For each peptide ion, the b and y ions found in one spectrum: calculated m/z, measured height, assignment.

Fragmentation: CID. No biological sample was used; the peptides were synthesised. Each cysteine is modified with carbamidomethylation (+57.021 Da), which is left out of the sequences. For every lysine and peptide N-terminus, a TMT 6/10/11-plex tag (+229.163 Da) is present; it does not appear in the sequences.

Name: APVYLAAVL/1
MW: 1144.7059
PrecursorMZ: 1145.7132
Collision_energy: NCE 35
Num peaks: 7
497.328 11 b3
660.392 21 b4
773.476 30 b5
844.513 36 b6
845.513 100 y8
915.550 53 b7
1014.619 55 b8

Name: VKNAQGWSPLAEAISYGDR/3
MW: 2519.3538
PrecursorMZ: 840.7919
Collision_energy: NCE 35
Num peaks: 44
329.239 4 b1
343.752 3 b2^2
347.167 1 y3
400.773 6 b3^2
436.292 9 b4^2
500.321 25 b5^2
510.231 5 y4
528.832 37 b6^2
596.304 7 y11^2
597.263 18 y5
621.872 49 b7^2
639.820 2 y12^2
665.388 100 b8^2
686.497 3 b2
710.347 12 y6
713.914 8 b9^2
732.859 2 y13^2
761.370 6 y14^2
770.456 35 b10^2
781.384 22 y7
800.539 7 b3
805.975 25 b11^2
825.400 6 y15^2
860.918 1 y16^2
870.496 25 b12^2
871.577 11 b4
906.014 31 b13^2
910.427 20 y8
962.556 15 b14^2
981.464 27 y9
999.635 9 b5
1006.073 7 b15^2
1056.657 7 b6
1087.604 3 b16^2
1094.548 8 y10
1096.568 12 y18^2
1116.115 1 b17^2
1173.628 29 b18^2
1191.600 62 y11
1242.736 10 b7
1278.632 22 y12
1329.768 13 b8
1464.712 3 y13
1521.733 5 y14

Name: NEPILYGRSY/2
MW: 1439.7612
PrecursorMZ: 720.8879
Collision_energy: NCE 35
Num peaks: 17
269.113 3 y2
344.213 22 b1
425.214 1 y3
473.256 60 b2
482.236 10 y4
570.308 7 b3
586.835 53 b8^2
630.351 12 b9^2
645.299 12 y5
683.393 29 b4
758.383 10 y6
796.477 40 b5
871.467 2 y7
959.540 23 b6
968.520 100 y8
1016.561 8 b7
1097.563 12 y9

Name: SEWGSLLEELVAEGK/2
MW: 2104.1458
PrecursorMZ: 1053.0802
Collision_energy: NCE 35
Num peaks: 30
317.202 11 b1
376.276 17 y1
433.297 80 y2
446.245 43 b2
487.790 1 y7^2
562.340 34 y3
632.324 29 b3
633.377 100 y4
689.346 17 b4
732.445 51 y5
776.378 48 b5
830.461 4 y13^2
845.529 52 y6
889.462 54 b6
974.572 71 y7
1002.546 50 b7
1103.615 43 y8
1131.588 54 b8
1216.699 50 y9
1260.631 59 b9
1329.783 15 y10
1373.715 54 b10
1416.815 16 y11
1472.783 46 b11
1473.836 78 y12
1543.821 17 b12
1659.916 17 y13
1672.863 26 b13
1729.885 11 b14
1788.958 4 y14

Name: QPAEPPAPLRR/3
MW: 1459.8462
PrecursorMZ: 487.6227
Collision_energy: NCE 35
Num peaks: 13
271.182 3 y4^2
306.701 3 y5^2
331.220 3 y2
355.227 11 y6^2
403.753 77 y7^2
526.319 8 b3
541.357 10 y4
552.320 8 y10^2
612.394 4 y5
643.875 4 b10^2
655.361 100 b4
709.447 6 y6
806.500 3 y7

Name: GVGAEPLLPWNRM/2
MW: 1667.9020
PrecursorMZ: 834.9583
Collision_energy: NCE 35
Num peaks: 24
287.192 8 b1
386.260 14 b2
420.202 2 y3
443.282 11 b3
514.319 22 b4
606.282 3 y4
613.821 1 y10^2
642.332 7 y11^2
643.361 81 b5
703.334 68 y5
740.414 8 b6
760.433 38 b12^2
816.419 19 y6
853.498 36 b7
929.503 2 y7
966.582 70 b8
1026.555 100 y8
1063.635 2 b9
1155.598 10 y9
1226.635 6 y10
1249.714 3 b10
1283.656 22 y11
1363.757 2 b11
1382.725 7 y12